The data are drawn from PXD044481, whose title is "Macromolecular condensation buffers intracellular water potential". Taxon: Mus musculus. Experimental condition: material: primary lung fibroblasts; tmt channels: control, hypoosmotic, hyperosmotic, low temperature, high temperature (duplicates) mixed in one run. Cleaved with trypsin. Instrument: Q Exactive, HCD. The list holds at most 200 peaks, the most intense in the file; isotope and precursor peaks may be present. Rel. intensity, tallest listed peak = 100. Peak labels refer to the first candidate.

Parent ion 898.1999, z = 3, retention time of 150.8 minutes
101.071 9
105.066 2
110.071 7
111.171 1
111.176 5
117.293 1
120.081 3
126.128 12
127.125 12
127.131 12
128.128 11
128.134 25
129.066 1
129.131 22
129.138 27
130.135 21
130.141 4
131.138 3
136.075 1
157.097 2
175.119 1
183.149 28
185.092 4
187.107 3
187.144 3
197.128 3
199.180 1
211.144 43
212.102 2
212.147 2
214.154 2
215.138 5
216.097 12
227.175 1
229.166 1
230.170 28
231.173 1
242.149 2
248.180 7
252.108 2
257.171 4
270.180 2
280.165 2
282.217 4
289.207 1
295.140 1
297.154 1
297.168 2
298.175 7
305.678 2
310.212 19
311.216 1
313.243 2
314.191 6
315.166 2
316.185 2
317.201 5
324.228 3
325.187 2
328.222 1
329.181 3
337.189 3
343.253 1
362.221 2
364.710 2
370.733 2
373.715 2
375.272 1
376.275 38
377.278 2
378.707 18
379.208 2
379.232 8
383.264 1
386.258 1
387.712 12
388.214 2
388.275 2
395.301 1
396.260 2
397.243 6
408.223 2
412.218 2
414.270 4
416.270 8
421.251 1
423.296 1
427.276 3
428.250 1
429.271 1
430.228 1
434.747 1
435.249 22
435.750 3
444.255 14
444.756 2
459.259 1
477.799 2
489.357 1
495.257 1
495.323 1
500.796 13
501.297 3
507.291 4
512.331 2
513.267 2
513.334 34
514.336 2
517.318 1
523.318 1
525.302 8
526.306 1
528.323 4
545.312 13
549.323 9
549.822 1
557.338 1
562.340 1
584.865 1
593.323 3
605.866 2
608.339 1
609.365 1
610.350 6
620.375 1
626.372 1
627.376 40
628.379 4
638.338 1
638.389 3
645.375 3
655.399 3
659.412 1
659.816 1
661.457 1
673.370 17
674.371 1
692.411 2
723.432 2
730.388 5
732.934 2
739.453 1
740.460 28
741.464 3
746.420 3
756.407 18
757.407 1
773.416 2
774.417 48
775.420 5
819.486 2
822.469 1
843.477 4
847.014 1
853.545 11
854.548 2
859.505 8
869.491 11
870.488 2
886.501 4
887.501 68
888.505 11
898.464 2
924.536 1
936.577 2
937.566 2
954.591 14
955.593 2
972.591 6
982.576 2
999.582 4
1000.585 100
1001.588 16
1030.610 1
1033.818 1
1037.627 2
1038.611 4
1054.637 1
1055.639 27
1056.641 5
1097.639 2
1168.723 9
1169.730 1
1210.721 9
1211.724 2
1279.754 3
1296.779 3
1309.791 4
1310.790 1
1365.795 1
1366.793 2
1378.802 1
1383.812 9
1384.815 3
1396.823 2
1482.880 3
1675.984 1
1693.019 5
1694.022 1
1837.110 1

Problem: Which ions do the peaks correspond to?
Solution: y1+ 376.275; y2+ 513.334; y2++ 257.171; y3+ 627.376; y3++ 314.191; y4+ 740.460; y4++ 370.733; y5+ 853.545; y5++ 427.276; y6+ 954.591; y6++ 477.799; y7+ 1055.639; y7++ 528.323; y8+ 1168.723; y8++ 584.865; y9+ 1296.779; y10+ 1383.812; y10++ 692.411; y11+ 1482.880; y13+ 1693.019; y13++ 847.014; b1+ 317.201; b2+ 416.270; b3+ 545.312; b4+ 673.370; b5+ 774.417; b6+ 887.501; b7+ 1000.585; b8+ 1097.639; b9+ 1210.721; b10+ 1309.791; b11+ 1396.823; y2-H2O+ 495.323; y3-H2O+ 609.365; y3-NH3+ 610.350; y3-NH3++ 305.678; y4-NH3+ 723.432; y4-NH3++ 362.221; y6-H2O+ 936.577; y6-NH3+ 937.566; y7-H2O+ 1037.627; y7-NH3+ 1038.611; y9-NH3+ 1279.754; y10-H2O+ 1365.795; y10-NH3+ 1366.793; y11-H2O++ 732.934; y13-NH3+ 1675.984; b5-H2O+ 756.407; b6-H2O+ 869.491; b7-H2O+ 982.576; b11-H2O+ 1378.802; a1+ 289.207; a2+ 388.275; a3+ 517.318; a4+ 645.375; a5+ 746.420; a6+ 859.505; a7+ 972.591; internal LP-CO 183.149; internal VS 187.107; internal TL-CO 187.144; internal TL-H2O 197.128; internal LL-CO 199.180; internal LP 211.144; internal QI-CO 214.154; internal TL 215.138; internal SQ 216.097; internal LL 227.175; internal QI 242.149; internal NH 252.108; internal VSQ-H2O 297.154; internal ITT-H2O 298.175; internal PLV 310.212; internal VSQ 315.166; internal ITT 316.185; internal LLP 324.228; internal TLL 328.222; internal SQI 329.181; internal PLVS 397.243; internal LPLV 423.296; internal LVSQ 428.250; internal ITTL 429.271; internal SQIT 430.228; internal PLVSQ 525.302; internal PLVSQI 638.389; imm. Q 101.071; imm. H 110.071; whole tag 230.170; reporter 126.128; reporter 127.125; reporter 127.131; reporter 128.128; reporter 128.134; reporter 129.131; reporter 129.138; reporter 130.135; reporter 130.141; reporter 131.138; internal LP isotope 212.147; whole tag isotope 231.173; internal PLV isotope 311.216; y1+ isotope 377.278; y2+ isotope 514.336; internal PLVSQ isotope 526.306; y3+ isotope 628.379; b4+ isotope 674.371; y4+ isotope 741.464; b5-H2O+ isotope 757.407; b5+ isotope 775.420; y5+ isotope 854.548; b6-H2O+ isotope 870.488; b6+ isotope 888.505; y6+ isotope 955.593; b7+ isotope 1001.588; y7+ isotope 1056.641; y8+ isotope 1169.730; b9+ isotope 1211.724; b10+ isotope 1310.790; y10+ isotope 1384.815; y13+ isotope 1694.022

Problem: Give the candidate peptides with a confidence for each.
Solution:
- [TMT6plex]-SVEQTLLPLVSQITTLINHK[TMT6plex] (99%)

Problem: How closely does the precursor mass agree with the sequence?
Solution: Calc. m/z 898.2053, error -6.0 ppm.

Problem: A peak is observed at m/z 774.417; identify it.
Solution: m/z 774.417 is due to b5+, that is, the first 5 residues (SVEQT), charge 1+.

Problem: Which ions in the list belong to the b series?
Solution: b1, b2, b3, b4, b5, b6, b7, b8, b9, b10 and b11.

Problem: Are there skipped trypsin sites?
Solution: No.